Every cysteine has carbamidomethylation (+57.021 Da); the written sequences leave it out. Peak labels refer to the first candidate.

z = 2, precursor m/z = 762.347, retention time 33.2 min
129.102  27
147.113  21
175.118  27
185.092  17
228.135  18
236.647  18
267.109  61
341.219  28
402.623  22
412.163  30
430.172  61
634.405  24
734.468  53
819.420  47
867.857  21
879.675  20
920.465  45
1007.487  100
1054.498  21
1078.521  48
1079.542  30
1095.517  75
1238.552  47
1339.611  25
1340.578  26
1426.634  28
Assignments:
mz,ion
175.118,y(1) +R
819.420,y(7)
920.465,y(8) +T
1007.487,y(9) +S
1078.521,y(10) +A
1238.552,y(11) +C
1339.611,y(12) +T
1426.634,y(13) +S
185.092,b(2) +PS
228.135,int. VQ
Sequence: PSTCASTGSVQWSR [99%]
Monoisotopic mass: 1522.6834 Da
Organism: Homo sapiens
Cleavage: one end was not made by the enzyme
Residues whose order the peaks leave open: G8-S13

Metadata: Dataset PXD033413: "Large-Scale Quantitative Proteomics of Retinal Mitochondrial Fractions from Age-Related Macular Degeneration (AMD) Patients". In terms of species, the sample is from Homo sapiens. Sample conditions: material: retinal pigment epithelium, organelle-enriched fraction; clinical group: no AMD (Minnesota Grading System stage 1). The digestion used trypsin. The instrument was Orbitrap Fusion Lumos.